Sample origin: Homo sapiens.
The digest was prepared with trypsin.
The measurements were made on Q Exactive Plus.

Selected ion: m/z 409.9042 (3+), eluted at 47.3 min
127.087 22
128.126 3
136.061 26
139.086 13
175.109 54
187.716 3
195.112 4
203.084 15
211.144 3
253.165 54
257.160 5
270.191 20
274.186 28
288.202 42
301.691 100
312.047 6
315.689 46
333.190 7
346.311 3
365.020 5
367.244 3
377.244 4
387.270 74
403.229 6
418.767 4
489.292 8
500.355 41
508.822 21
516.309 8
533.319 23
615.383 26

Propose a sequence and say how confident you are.
1) LRPPS[Phospho]PLLVR: 99%

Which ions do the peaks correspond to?
274.186: y2
387.270: y3
500.355: y4
270.191: b2
367.244: b3
257.160: y2-NH3
508.822: y9-H3PO4²⁺
253.165: b2-NH3
127.087: b2-NH3²⁺
533.319: b5-H3PO4
315.689: b6-H3PO4²⁺
377.244: prec-H3PO4³⁺
195.112: internal PP
211.144: internal PL

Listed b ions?
b2 and b3.

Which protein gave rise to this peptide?
E3 ubiquitin-protein ligase DTX3L (DTX3L, Q8TDB6), residues 5 to 14.

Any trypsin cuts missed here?
No missed cleavages.

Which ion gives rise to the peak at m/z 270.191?
m/z 270.191, ion b2, the first 2 residues (LR), charge 1+.